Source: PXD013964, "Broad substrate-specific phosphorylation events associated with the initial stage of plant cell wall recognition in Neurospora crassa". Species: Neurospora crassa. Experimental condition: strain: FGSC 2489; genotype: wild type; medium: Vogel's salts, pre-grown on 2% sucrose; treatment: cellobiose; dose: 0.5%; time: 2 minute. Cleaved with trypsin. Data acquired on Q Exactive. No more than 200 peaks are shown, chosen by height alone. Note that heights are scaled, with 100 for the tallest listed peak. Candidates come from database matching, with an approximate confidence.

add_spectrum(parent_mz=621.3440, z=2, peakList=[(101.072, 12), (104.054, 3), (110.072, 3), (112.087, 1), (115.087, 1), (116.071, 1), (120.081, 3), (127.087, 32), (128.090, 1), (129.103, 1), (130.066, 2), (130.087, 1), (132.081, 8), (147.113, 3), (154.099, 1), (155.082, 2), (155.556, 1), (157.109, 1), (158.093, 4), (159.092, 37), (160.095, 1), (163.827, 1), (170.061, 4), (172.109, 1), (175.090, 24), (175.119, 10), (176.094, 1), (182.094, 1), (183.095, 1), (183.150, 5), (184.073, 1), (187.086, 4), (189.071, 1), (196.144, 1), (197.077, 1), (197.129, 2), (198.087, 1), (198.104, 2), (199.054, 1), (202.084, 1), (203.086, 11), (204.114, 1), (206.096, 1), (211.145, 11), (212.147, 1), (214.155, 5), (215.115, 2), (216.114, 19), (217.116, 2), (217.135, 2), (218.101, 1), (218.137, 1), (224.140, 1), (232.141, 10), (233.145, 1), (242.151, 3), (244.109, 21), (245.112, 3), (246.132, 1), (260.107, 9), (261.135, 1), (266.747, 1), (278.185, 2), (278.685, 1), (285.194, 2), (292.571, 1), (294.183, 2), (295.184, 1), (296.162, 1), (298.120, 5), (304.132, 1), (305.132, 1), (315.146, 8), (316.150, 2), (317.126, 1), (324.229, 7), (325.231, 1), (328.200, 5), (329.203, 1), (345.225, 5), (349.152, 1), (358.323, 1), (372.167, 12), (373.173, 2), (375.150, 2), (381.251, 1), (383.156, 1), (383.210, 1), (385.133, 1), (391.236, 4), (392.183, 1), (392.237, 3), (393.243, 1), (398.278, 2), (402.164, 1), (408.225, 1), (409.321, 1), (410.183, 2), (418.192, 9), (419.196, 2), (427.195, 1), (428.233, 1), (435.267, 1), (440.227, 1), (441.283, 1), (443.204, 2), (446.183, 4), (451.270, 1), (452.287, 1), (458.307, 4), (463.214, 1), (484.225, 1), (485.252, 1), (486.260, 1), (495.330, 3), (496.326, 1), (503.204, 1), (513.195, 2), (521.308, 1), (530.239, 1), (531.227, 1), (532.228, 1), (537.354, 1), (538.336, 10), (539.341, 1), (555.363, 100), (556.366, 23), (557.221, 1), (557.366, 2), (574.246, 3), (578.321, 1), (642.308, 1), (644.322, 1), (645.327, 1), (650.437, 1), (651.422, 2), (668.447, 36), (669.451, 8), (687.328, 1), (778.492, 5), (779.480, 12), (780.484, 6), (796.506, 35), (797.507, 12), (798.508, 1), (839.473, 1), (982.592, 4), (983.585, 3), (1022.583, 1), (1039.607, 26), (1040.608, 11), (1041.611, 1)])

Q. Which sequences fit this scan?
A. AMGWQIPLLGR
Match confidence: firm

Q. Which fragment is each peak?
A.
  175.12 y1
  232.14 y2
  345.23 y3
  458.31 y4
  555.36 y5
  278.19 y5(2+)
  668.45 y6
  796.51 y7
  982.59 y8
  1039.61 y9
  203.09 b2
  260.11 b3
  446.18 b4
  574.25 b5
  687.33 b6
  157.11 y1-H2O
  158.09 y1-NH3
  215.12 y2-NH3
  328.20 y3-NH3
  441.28 y4-NH3
  538.34 y5-NH3
  651.42 y6-NH3
  779.48 y7-NH3
  1022.58 y9-NH3
  557.22 b5-NH3
  175.09 a2
  418.19 a4
  183.15 int IP-CO
  189.07 int MG
  211.15 int IP
  214.16 int QI-CO
  216.11 int GW-CO
  242.15 int QI
  244.11 int GW
  315.15 int WQ
  324.23 int IPL
  372.17 int GWQ
  375.15 int MGW
  381.25 int PLLG
  428.23 int WQI
  452.29 int QIPL
  485.25 int GWQI
  101.07 immonium Q
  104.05 immonium M
  112.09 immonium R-NH3
  159.09 immonium W
  160.10 immonium W isotope
  176.09 a2 isotope
  212.15 int IP isotope
  217.12 int GW-CO isotope
  233.15 y2 isotope
  245.11 int GW isotope
  278.69 y5(2+) isotope
  316.15 int WQ isotope
  325.23 int IPL isotope
  329.20 y3-NH3 isotope
  373.17 int GWQ isotope
  419.20 a4 isotope
  486.26 int GWQI isotope
  539.34 y5-NH3 isotope
  556.37 y5 isotope
  557.37 y5 2nd isotope
  669.45 y6 isotope
  780.48 y7-NH3 isotope
  797.51 y7 isotope
  798.51 y7 2nd isotope
  1040.61 y9 isotope
  1041.61 y9 2nd isotope